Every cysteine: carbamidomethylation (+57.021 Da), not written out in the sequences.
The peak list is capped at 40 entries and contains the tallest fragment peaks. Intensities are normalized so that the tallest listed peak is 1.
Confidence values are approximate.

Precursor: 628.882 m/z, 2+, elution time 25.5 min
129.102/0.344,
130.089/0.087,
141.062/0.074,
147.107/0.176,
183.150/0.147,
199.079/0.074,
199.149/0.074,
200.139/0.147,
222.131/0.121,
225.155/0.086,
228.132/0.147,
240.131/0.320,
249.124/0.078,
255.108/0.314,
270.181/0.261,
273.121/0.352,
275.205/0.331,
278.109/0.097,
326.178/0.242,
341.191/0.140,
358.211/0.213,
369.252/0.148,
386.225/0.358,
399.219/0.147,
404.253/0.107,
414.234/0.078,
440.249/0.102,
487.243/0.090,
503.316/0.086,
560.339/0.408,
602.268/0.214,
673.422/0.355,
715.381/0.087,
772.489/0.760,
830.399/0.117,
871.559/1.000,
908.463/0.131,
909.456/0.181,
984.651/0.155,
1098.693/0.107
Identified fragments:
871.559: y8
772.489: y7
560.339: y5
673.422: y6
273.121: b3
129.102: y1-H2O
275.205: y2
255.108: b3-H2O
270.181: internal VLG
984.651: y9
200.139: internal NI-CO
228.132: internal NI
404.253: y3
1098.693: y10
130.089: y1-NH3
503.316: y4
414.234: internal GVEK
ID: GTNIVVLGVEKK
Probability: 0.99
Other candidates: none
Modified residues: none | Formula: C56H101N15O17 | Calculated monoisotopic mass: 1255.7500 Da | Explained intensity: 60% | Protein match: Proteasome 20S subunit alpha 8 (PSMA8, G1SWI7) | Protein positions: 138-149 | Species: Oryctolagus cuniculus | Residues whose order the peaks leave open: G1-T2

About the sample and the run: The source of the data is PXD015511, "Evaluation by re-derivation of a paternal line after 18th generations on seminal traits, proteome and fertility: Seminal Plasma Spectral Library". Organism of origin: Oryctolagus cuniculus. The study asks whether 18 generations of selection for daily weight gain in a paternal rabbit line changed semen traits, the seminal plasma and sperm proteome, and fertility, by comparing two groups re-derived from vitrified embryos. These runs form a spectral library: a pool of seminal plasma from both groups, split into gel slices and run in data-dependent mode to support later SWATH quantification. Sample details: strain: paternal line R; material: seminal plasma; extract: 1D SDS-PAGE gel slices, in-gel trypsin digest. The sample was digested using trypsin. The mass spectrometer was TripleTOF 5600.